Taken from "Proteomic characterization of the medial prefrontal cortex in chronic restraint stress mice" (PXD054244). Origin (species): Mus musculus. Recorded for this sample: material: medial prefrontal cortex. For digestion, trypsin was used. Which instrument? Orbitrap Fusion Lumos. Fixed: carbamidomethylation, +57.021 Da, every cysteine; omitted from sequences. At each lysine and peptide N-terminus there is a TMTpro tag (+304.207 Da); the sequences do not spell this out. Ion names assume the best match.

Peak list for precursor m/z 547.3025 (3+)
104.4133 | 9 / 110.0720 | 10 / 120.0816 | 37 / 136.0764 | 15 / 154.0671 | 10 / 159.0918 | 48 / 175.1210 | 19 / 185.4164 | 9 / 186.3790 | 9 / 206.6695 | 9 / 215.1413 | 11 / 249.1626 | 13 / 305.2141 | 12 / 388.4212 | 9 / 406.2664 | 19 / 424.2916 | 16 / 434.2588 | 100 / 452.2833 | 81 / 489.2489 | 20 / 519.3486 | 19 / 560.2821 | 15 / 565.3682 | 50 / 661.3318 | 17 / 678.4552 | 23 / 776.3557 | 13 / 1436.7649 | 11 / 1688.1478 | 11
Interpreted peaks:
175.1210 → y1
489.2489 → y4
560.2821 → y5
661.3318 → y6
776.3557 → y7
452.2833 → b1
565.3682 → b2
678.4552 → b3
424.2916 → a1
120.0816 → Imm-F
159.0918 → Imm-W
305.2141 → tag ion
Peptide: FLIWDTAGQER
Estimated confidence: 90%
Modified residues: only the fixed ones
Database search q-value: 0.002
Residues whose order the peaks leave open: G8-E10